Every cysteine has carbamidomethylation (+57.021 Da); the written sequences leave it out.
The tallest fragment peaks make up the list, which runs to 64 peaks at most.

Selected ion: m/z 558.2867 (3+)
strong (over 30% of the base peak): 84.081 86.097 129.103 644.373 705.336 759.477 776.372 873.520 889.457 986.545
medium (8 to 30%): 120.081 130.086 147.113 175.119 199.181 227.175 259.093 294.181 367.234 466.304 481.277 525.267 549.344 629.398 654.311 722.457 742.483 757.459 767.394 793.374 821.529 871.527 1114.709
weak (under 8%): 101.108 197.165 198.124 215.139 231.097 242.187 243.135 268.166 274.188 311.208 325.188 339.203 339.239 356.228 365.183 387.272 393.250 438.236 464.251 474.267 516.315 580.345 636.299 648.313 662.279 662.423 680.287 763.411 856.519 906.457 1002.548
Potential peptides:
1) KYEDGSLLIESGSFK - 0.99
Share of listed intensity explained: 38%
Bond coverage: 8 of 14
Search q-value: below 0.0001
Protein: Lipoprotein (FUT82_15145, A0A0B7GZB7)
Ions assigned: {"imm. K-NH3": 84.08, "imm. L/I": 86.10, "a1": 101.11, "imm. F": 120.08, "y1-H2O": 129.10, "y1-NH3": 130.09, "y1": 147.11, "y2": 294.18, "y4": 438.24, "y5": 525.27, "y6-H2O": 636.30, "y6": 654.31, "b6-H2O": 662.28, "b6": 680.29, "y7": 767.39, "b7": 793.37, "b8": 906.46}
Probable second peptide in the scan: KINPLGVVFK/2 at m/z 557.85, with b2 242.19, b3 356.23, y3 393.25, y6 662.42, b7 722.46, y7 759.48, b8 821.53, y8 873.52

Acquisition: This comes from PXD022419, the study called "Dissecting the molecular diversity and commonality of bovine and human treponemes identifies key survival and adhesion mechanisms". The sample: organism: Treponema phagedenis; material: cell pellet. Proteins were cut into peptides with trypsin. Data were collected on Q Exactive.